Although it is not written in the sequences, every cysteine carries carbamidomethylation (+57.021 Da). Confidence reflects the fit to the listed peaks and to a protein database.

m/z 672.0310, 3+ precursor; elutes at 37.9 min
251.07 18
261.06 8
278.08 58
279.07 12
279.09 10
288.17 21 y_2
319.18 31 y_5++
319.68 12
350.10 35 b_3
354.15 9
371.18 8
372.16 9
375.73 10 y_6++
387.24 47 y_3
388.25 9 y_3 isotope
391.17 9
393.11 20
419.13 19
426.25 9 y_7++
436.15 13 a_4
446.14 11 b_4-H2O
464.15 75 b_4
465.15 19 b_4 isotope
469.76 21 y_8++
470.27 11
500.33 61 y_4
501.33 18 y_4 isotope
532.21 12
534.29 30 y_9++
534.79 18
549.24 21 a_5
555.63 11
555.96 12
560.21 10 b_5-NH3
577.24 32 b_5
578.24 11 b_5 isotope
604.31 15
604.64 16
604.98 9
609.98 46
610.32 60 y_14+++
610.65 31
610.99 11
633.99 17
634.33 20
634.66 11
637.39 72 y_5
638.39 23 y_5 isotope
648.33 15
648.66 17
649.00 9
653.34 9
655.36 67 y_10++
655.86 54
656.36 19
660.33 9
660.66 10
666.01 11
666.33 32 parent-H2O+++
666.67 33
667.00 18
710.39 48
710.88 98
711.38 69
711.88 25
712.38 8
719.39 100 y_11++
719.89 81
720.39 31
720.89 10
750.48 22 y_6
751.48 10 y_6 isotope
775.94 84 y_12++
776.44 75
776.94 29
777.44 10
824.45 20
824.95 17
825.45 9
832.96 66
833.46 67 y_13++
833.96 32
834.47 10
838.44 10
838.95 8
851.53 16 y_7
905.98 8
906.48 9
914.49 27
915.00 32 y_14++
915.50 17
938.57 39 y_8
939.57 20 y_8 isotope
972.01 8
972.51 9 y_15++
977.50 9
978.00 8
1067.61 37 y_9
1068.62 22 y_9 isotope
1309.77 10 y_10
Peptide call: ADYNIQK(+114.04)ESTLHLVLR
Probability: 99%
Alternative assignments: none
Molecular formula: C88H144N26O28
Matched intensity: 47%
Bonds covered: 14 of 15
Source protein: Ubiquitin-ribosomal protein eL40 fusion protein (A0A7L5NVQ0)
Residues: 57-72
Measured neutral mass: 2013.071 Da
Termini: one end was not made by the enzyme
Stretches of unproven order: L15-R16

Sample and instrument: This one is from Euglena gracilis. The sample: strain: NIES-48; material: cells; treatment: aerobic; medium: nitrogen-free modified Cramer-Myers medium pH 3.5; extract: K-epsilon-GG ubiquitin remnant peptide enrichment; method: timsTOF HT, 60 min gradient, DDA. The proteins had been digested by trypsin. Low-resolution MS/MS; allow 0.5 m/z on fragment masses.